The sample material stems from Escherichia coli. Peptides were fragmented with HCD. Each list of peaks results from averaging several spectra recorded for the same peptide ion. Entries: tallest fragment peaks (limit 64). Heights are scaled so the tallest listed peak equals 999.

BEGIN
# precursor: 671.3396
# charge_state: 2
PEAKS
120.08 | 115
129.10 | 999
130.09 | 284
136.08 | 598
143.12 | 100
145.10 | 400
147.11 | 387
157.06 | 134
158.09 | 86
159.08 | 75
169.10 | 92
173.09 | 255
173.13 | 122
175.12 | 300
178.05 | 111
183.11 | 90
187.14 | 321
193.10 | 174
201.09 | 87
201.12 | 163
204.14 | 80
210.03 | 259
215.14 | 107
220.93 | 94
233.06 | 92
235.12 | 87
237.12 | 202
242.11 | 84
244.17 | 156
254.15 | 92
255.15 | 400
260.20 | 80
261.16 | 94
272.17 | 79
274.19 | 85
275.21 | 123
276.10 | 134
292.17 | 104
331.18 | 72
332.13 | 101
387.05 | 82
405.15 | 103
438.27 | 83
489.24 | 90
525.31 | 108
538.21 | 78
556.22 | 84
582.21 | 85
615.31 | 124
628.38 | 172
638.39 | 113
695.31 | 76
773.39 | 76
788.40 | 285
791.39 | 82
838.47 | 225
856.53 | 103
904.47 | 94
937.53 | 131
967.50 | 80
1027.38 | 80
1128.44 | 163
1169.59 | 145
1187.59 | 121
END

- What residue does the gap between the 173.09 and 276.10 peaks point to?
  The match is cysteine (C): gap 103.01, residue mass 103.01.

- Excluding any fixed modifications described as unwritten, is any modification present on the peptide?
  No modification to report.

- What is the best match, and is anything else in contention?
  TACEVAEISYKK
Reliability: 99%

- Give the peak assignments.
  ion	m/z
y1-H2O	129.10
y1-NH3	130.09
Imm-Y	136.08
a2	145.10
y1	147.11
b2	173.09
y2	275.21
b3	276.10
int. CEV	332.13
b4	405.15
y3	438.27
y4	525.31
y5	638.39
y7	838.47
y8	937.53
y10	1169.59

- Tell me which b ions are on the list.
  b2, b3 and b4.